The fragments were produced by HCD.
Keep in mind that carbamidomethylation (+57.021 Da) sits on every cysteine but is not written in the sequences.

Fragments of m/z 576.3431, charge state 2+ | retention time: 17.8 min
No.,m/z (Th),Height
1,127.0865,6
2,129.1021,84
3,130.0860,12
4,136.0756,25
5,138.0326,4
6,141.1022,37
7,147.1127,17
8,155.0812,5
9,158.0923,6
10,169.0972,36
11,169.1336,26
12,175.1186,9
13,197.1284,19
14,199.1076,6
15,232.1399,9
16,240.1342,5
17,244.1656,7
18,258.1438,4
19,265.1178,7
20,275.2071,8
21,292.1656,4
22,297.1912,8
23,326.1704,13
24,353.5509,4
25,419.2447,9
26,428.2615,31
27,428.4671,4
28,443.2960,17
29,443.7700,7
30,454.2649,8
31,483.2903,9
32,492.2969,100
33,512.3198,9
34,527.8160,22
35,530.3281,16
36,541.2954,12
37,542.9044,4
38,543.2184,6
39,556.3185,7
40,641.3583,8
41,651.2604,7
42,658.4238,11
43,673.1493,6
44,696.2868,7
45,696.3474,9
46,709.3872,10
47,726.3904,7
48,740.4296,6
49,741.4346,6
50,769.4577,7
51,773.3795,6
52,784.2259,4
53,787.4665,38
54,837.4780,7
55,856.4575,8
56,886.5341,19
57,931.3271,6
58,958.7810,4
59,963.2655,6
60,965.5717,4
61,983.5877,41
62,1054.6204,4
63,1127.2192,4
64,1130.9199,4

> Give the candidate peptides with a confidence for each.
1. PAPVEKSPAKK, probability 99%

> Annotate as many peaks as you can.
y1-H2O 129.1021, y1-NH3 130.0860, a2 141.1022, y1 147.1127, b2 169.0972, PV-CO internal 169.1336, PV internal 197.1284, EK-H2O internal 240.1342, EK internal 258.1438, y2 275.2071, PAK internal 297.1912, PVE internal 326.1704, y4 443.2960, y8^2 443.7700, PVEK internal 454.2649, y9-H2O^2 483.2903, y9^2 492.2969, y5-H2O 512.3198, y10^2 527.8160, y5 530.3281, PVEKS internal 541.2954, y6 658.4238, b7 709.3872, y7-H2O 769.4577, y7 787.4665, y8 886.5341, y9-H2O 965.5717, y9 983.5877, y10 1054.6204

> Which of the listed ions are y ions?
y1, y2, y4, y5, y6, y7, y8, y9 and y10.

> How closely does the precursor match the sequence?
Error in ppm: +0.6 (calculated m/z 576.3428).